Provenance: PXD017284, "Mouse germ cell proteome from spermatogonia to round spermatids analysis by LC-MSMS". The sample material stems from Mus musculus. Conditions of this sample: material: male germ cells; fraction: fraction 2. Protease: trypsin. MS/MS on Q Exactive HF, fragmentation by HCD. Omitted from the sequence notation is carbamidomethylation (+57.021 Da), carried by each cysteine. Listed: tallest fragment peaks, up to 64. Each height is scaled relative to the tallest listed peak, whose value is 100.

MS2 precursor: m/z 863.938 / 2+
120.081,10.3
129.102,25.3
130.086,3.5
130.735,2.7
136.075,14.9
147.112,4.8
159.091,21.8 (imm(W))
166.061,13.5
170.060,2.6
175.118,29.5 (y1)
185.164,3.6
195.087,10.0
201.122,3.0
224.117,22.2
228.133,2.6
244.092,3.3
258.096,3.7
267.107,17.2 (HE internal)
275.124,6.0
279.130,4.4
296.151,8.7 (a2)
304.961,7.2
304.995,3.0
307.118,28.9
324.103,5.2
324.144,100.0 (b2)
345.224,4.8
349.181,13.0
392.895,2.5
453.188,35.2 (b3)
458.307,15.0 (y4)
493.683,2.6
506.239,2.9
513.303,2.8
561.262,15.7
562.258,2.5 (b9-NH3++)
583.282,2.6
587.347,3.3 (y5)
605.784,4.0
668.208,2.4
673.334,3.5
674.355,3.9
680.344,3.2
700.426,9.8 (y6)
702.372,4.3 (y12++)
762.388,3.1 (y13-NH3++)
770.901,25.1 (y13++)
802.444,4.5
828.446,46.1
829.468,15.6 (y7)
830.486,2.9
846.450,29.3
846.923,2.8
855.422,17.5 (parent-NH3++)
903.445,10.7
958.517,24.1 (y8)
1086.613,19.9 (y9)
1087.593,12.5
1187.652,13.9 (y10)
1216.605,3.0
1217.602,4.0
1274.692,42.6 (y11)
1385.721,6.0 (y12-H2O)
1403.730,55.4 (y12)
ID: WHESTKEELEALVR
Estimated confidence: secure
Mods: none; Elemental formula: C76H119N21O25; Calculated monoisotopic mass: 1725.8686 Da; Intensity explained: 57%; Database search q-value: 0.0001; From protein: Dihydropyrimidinase-related protein 4 (Dpysl4, O35098); Organism: Mus musculus; Precursor neutral mass: 1725.861 Da